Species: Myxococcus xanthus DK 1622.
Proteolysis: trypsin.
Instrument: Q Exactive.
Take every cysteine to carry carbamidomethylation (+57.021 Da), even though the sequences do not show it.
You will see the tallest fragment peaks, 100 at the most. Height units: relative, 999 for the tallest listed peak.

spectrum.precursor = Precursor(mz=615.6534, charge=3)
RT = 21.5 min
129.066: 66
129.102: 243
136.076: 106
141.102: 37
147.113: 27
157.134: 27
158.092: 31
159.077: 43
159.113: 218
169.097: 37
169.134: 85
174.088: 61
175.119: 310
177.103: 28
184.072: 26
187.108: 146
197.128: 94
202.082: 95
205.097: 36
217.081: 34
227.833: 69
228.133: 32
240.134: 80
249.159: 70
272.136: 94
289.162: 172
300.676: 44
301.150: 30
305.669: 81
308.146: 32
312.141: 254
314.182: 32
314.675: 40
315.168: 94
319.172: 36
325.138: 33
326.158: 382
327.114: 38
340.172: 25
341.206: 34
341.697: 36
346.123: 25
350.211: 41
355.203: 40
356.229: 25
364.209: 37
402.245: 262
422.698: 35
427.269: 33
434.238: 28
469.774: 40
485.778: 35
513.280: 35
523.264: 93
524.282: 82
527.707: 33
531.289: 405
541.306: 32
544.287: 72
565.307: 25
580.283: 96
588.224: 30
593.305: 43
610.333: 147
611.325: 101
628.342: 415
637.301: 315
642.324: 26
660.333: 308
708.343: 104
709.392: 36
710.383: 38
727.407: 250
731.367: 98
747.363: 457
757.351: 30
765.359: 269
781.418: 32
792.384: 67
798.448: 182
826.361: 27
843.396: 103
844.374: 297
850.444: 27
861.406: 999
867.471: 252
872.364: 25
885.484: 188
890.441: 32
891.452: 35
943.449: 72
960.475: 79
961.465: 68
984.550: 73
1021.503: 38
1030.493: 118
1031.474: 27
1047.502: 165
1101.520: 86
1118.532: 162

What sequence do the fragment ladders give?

Taking the precursor at m/z 615.6534 with its charge of 3+, we get a neutral mass of 1843.938 Da.

y ions: C-terminus first, starting mass water plus a proton (19.018):
y1 175.119: +156.101 = R
y2 289.162: +114.043 = N
y3 402.245: +113.083 = L/I
y4 531.289: +129.044 = E
y5 660.333: +129.044 = E
y6 747.363: +87.030 = S
y7 861.406: +114.043 = N
y8 960.475: +99.069 = V
y9 1047.502: +87.027 = S
y10 1118.532: +71.030 = A
Interval from the last y ion to the full peptide (MH+): 726.41 = an unassigned stretch

Starting from a proton (1.007), the b series reads from the N-terminus:
b ion 356.229: +355.222 = an unassigned stretch
b ion 427.269: +71.040 = A
b ion 541.306: +114.037 = N
b ion 628.342: +87.036 = S
b ion 727.407: +99.065 = V
b ion 798.448: +71.041 = A
b ion 885.484: +87.036 = S
b ion 984.550: +99.066 = V

The steps fix {355.222}ANSVASVNSEELNR, where a mass stands for residues that they leave open. Read L as L or I.

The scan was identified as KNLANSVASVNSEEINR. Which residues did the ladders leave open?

355.222: KNL, 355.222 by calculation
The whole peptide comes to 1843.939 Da, against 1843.938 measured.

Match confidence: secure, 99%
Fragment assignments:
m/z 861.406: y7
m/z 747.363: y6
m/z 628.342: b6
m/z 531.289: y4
m/z 175.119: y1
m/z 660.333: y5
m/z 844.374: y7-NH3
m/z 402.245: y3
m/z 867.471: b9-H2O
m/z 727.407: b7
m/z 159.113: internal-SV-CO
m/z 885.484: b9
m/z 798.448: b8
m/z 289.162: y2
m/z 1047.502: y9
m/z 1118.532: y10
m/z 610.333: b6-H2O
m/z 187.108: internal-SV
m/z 843.396: y7-H2O
m/z 202.082: internal-NS
m/z 272.136: y2-NH3
m/z 1101.520: y10-NH3
m/z 524.282: b5-NH3
m/z 305.669: b6-H2O²⁺
m/z 960.475: y8
m/z 984.550: b10
m/z 943.449: y8-NH3
m/z 174.088: internal-NS-CO
m/z 159.077: internal-AS
m/z 355.203: b7-H2O²⁺
m/z 314.675: b6²⁺
m/z 710.383: b7-NH3
m/z 169.097: internal-SV-H2O
m/z 364.209: b7²⁺
m/z 709.392: b7-H2O
m/z 422.698: y7-NH3²⁺
m/z 513.280: y4-H2O
m/z 217.081: internal-SE
m/z 427.269: b4
m/z 228.133: internal-NL
m/z 541.306: b5
m/z 781.418: b8-NH3
m/z 158.092: y1-NH3
m/z 301.150: internal-NSV
m/z 434.238: b9-H2O²⁺
m/z 184.072: internal-NS-H2O
m/z 642.324: y5-H2O
m/z 356.229: b3
m/z 346.123: internal-SEE